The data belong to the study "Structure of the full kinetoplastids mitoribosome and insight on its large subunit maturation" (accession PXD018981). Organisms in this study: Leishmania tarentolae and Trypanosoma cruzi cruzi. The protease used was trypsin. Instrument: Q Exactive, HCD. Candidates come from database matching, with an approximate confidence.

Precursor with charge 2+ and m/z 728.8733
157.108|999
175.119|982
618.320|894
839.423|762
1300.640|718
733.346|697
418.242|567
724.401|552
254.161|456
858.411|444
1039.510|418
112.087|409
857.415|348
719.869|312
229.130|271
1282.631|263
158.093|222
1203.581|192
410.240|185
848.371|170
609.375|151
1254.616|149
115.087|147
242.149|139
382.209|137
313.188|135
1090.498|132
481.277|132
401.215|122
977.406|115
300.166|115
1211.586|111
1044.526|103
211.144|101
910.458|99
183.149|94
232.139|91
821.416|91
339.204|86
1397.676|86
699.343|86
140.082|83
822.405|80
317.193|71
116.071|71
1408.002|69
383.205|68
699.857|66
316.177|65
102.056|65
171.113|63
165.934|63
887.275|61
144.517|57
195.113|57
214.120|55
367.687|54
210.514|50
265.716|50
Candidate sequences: {"RPLLEDDAETAAR": "99%"}
Modifications: none | Molecular formula: C60H101N19O23 | Calculated mass: 1455.7318 Da | Explained intensity: 76% | Cleavages seen: 12 of 12 | From protein: Uncharacterized protein (LtaPh_3549900, A0A640KU21) | Species: Leishmania tarentolae | Stretches of unproven order: none
Fragment assignments: 175.119 [y1+] | 317.193 [y3+] | 418.242 [y4+] | 618.320 [y6+] | 733.346 [y7+] | 848.371 [y8+] | 977.406 [y9+] | 1090.498 [y10+] | 1203.581 [y11+] | 1300.640 [y12+] | 254.161 [b2+] | 609.375 [b5+] | 724.401 [b6+] | 839.423 [b7+] | 910.458 [b8+] | 1039.510 [b9+] | 1211.586 [b11+] | 1282.631 [b12+] | 157.108 [y1-H2O+] | 158.093 [y1-NH3+] | 229.130 [y2-NH3+] | 300.166 [y3-NH3+] | 401.215 [y4-NH3+] | 821.416 [b7-H2O+] | 822.405 [b7-NH3+] | 719.869 [precursor-H2O++] | 183.149 [internal PL-CO] | 211.144 [internal PL] | 102.056 [immonium E] | 112.087 [immonium R-NH3]